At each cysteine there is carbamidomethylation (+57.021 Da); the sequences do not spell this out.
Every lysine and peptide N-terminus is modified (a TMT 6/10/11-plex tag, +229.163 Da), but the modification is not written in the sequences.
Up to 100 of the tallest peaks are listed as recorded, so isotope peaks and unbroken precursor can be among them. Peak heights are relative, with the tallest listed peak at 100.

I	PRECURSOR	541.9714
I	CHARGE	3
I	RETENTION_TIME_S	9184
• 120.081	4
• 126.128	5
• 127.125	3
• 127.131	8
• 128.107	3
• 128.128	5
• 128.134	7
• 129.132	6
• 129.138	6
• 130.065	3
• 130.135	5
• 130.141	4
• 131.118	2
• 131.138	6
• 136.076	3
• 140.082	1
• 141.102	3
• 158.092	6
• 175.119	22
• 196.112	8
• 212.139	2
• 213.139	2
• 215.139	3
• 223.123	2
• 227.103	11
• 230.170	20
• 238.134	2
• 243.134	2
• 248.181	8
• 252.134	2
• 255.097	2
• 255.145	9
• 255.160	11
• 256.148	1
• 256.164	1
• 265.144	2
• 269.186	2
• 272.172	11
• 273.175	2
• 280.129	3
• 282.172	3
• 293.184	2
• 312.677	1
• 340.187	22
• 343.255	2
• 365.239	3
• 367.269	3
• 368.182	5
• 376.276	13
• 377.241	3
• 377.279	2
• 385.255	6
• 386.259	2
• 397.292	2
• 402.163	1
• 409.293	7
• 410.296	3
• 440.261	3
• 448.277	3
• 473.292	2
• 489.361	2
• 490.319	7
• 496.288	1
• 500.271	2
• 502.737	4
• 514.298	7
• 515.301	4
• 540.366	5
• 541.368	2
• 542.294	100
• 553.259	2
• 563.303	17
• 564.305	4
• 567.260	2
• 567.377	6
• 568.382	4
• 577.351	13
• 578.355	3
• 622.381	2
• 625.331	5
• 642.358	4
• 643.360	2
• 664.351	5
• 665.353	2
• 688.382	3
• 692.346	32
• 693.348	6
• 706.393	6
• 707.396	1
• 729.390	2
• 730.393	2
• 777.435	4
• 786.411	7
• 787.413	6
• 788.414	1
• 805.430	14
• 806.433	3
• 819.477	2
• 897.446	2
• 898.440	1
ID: FADEILESNK (confident)
Error: +0.1 ppm
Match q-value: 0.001
Taxon: Homo sapiens
Stretches of unproven order: none
Peaks accounted for:
m/z 120.081: immonium F
m/z 126.128: reporter
m/z 127.125: reporter
m/z 127.131: reporter
m/z 128.128: reporter
m/z 128.134: reporter
m/z 129.132: reporter
m/z 129.138: reporter
m/z 130.135: reporter
m/z 130.141: reporter
m/z 131.138: reporter
m/z 230.170: whole tag
m/z 376.276: y1+
m/z 377.241: b1+
m/z 377.279: y1+ iso1
m/z 448.277: b2+
m/z 473.292: y2-NH3+
m/z 490.319: y2+
m/z 563.303: b3+
m/z 564.305: b3+ iso1
m/z 577.351: y3+
m/z 578.355: y3+ iso1
m/z 664.351: a4+
m/z 665.353: a4+ iso1
m/z 688.382: y4-H2O+
m/z 692.346: b4+
m/z 693.348: b4+ iso1
m/z 706.393: y4+
m/z 707.396: y4+ iso1
m/z 777.435: a5+
m/z 805.430: b5+
m/z 806.433: b5+ iso1
m/z 819.477: y5+

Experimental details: The sample was prepared from Homo sapiens. Conditions of this sample: material: lung tissue; clinical group: never-smoker lung adenocarcinoma without EGFR or ALK alteration; extract: tryptic peptides, high-pH reversed-phase fraction, global proteome; fraction: 11. The protease here was trypsin. Fragmentation was carried out by HCD, with Q Exactive as the instrument.